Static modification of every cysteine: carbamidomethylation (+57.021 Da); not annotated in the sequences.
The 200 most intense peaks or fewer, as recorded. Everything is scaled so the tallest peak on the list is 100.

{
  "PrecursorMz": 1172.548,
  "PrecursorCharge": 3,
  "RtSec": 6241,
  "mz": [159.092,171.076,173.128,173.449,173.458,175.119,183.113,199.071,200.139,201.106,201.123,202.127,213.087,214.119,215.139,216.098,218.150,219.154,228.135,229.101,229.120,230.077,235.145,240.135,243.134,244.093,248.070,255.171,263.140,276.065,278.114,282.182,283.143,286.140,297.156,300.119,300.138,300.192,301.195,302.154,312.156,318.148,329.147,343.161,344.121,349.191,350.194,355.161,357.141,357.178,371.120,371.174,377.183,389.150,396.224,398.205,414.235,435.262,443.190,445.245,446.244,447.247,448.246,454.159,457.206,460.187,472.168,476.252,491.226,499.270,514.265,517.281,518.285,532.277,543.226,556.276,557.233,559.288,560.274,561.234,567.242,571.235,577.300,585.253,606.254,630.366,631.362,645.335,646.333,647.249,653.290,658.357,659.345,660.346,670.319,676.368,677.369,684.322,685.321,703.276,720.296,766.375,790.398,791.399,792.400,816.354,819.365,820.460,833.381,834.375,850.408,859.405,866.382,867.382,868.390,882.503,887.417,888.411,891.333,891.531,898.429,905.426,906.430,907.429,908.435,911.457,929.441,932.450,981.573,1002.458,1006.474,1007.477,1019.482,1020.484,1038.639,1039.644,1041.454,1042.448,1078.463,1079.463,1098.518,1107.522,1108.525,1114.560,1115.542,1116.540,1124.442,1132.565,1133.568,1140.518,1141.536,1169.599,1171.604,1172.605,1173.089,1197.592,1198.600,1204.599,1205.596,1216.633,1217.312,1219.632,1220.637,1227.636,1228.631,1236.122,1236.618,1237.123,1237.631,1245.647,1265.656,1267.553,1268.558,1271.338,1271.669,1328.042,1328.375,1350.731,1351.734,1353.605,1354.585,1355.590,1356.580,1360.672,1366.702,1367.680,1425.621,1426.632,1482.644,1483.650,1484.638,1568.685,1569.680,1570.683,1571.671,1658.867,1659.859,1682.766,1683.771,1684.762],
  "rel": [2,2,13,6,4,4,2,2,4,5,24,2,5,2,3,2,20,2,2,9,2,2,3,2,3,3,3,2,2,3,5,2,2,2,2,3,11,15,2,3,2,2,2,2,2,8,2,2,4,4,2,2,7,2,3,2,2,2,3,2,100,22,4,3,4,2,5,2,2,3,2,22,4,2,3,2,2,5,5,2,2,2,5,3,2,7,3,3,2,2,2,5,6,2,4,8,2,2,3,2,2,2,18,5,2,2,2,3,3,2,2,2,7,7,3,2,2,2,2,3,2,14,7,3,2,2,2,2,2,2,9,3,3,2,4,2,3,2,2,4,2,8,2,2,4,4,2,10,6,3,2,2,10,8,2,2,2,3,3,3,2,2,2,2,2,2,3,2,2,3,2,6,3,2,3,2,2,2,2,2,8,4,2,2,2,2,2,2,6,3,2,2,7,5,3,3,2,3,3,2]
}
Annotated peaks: y2 (218.150), y3 (349.191), y4 (446.244), y5 (517.281), y6 (630.366), y9 (1006.474), y10 (1107.522), y11 (1267.553), y12 (1354.585), y13 (1425.621), y14 (1482.644), y15 (1569.680), y16 (1682.766), b2 (201.123), b3 (300.192), b5 (577.300), b6 (676.368), b9 (1019.482), b10 (1132.565), b11 (1245.647), b12 (1360.672), y2-H2O (200.139), b2-H2O (183.113), b3-H2O (282.182), b4-H2O (445.245), b5-H2O (559.288), b5-NH3 (560.274), b6-H2O (658.357), b6-NH3 (659.345), b9-NH3 (1002.458), b10-H2O (1114.560), b10-NH3 (1115.542), b11-H2O (1227.636), b11-NH3 (1228.631), a2 (173.128), internal PM-CO (201.106), internal NV (214.119), internal SGA (216.098), internal NI (228.135), internal PM (229.101), internal LD (229.120), internal ND (230.077), internal VY-CO (235.145), internal SC (248.070), internal VY (263.140), internal N(+0.98)C (276.065), internal YN (278.114), internal LDG (286.140), internal APM (300.138), internal VND (329.147), internal DNI (343.161), internal NDN (344.121), internal APMA (371.174), internal VYN (377.183), internal N(+0.98)CL (389.150), internal NVND (443.190), internal NDNI (457.206), internal N(+0.98)CLA (460.187), internal VVYN (476.252), internal YNVN (491.226), b2+i (202.127), y2+i (219.154), b3+i (301.195), y3+i (350.194), y4+i (447.247), y4+2i (448.246), y5+i (518.285), b6-NH3+i (660.346), b6+i (677.369), y9+i (1007.477), b9+i (1020.484), y10+i (1108.525), b10-NH3+i (1116.540), b10+i (1133.568), y11+i (1268.558), y12+i (1355.590), y13+i (1426.632), y14+i (1483.650), y15+i (1570.683), y16+i (1683.771), y16+2i (1684.762)
Best match: TVVYNVNDNILDGSETVISGASCTTN(+0.98)CLAPMAK
Probability: 0.99
Mods: deamidation on N26
Calculated mass: 3514.6266 Da
Explained intensity: 60%
Backbone bonds with an ion: 21 of 32
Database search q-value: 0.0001
From protein: Glyceraldehyde-3-phosphate dehydrogenase (gap, D5RAR0)
Position in protein: 129-161
Protein's organism: Fusobacterium nucleatum

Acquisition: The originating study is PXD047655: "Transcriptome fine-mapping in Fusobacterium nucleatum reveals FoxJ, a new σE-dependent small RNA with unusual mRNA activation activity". organism=Fusobacterium nucleatum subsp. nucleatum ATCC 23726. Recorded for this sample: strain: ATCC 23726; material: cells; genome: NZ_CP028109.1. The sample was digested using trypsin. MS instrument: Orbitrap Fusion | fragmentation: HCD.